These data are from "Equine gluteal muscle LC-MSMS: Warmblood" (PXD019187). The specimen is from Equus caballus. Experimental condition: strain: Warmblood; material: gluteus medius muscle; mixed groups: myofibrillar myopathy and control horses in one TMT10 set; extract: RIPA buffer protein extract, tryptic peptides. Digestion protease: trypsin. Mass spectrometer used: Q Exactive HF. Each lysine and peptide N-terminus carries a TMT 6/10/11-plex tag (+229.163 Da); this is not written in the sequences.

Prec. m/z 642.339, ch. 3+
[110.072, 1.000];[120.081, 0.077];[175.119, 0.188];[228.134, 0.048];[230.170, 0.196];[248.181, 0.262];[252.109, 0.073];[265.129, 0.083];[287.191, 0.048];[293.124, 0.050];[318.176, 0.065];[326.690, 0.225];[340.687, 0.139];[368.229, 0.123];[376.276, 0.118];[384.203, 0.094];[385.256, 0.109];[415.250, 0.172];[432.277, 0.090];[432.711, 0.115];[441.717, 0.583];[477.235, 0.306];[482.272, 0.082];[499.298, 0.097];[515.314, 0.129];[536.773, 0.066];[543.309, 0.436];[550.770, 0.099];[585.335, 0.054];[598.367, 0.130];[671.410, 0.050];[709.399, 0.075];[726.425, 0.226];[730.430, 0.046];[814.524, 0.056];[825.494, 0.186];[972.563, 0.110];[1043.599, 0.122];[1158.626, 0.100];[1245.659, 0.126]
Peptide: GQQHSDAFVQVNPLR
Assignment confidence: 99%
Alternative assignments: none
PTMs: only the fixed ones; Molecular formula: C81[13C]4H134N25[15N]O25; Monoisotopic mass: 1924.0118 Da; Share of listed intensity explained: 82%; Bond coverage: 13 of 14; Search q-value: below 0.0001; Observed mass: 1923.995 Da; Order not shown by the fragments: P13-L14
Peak identities:
* 110.072 = imm H
* 120.081 = imm F
* 175.119 = y1
* 228.134 = int VQ
* 230.170 = whole tag
* 287.191 = b1
* 318.176 = int AFV
* 340.687 = b4²⁺
* 368.229 = y3-NH3
* 384.203 = b5²⁺
* 385.256 = y3
* 415.250 = b2
* 432.711 = b6-H2O²⁺
* 441.717 = b6²⁺
* 477.235 = b7²⁺
* 482.272 = y4-NH3
* 499.298 = y4
* 515.314 = a3
* 543.309 = b3
* 550.770 = b8²⁺
* 598.367 = y5
* 709.399 = y6-NH3
* 726.425 = y6
* 825.494 = y7
* 972.563 = y8
* 1043.599 = y9
* 1158.626 = y10
* 1245.659 = y11